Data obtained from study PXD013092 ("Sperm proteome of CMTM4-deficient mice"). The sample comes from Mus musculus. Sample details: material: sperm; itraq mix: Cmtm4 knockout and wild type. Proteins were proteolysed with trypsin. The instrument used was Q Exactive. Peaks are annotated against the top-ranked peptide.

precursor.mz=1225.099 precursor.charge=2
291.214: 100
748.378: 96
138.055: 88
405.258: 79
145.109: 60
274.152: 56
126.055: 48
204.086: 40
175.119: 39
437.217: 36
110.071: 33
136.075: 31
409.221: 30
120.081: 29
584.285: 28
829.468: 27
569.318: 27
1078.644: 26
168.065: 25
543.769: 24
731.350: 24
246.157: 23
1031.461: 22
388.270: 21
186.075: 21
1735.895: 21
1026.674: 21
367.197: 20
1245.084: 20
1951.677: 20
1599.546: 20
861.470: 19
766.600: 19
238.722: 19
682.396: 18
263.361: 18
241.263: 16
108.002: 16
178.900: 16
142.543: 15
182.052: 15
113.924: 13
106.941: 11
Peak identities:
m/z 291.214: y1
m/z 405.258: y2
m/z 748.378: y5
m/z 861.470: y6
m/z 274.152: b1
m/z 437.217: b2
m/z 584.285: b3
m/z 1031.461: b8
m/z 731.350: y5-NH3
m/z 246.157: a1
m/z 409.221: a2
m/z 120.081: imm F
m/z 136.075: imm Y
m/z 145.109: intact tag
Assignment: (+144.10)-EYFGGFGEVESIELPMDNK(+144.10) (prob. 90%)
Mods: an iTRAQ 4-plex tag on the N-terminus and an iTRAQ 4-plex tag on K19; Cleavages seen: 8 of 18; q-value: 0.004; Neutral mass: 2448.183 Da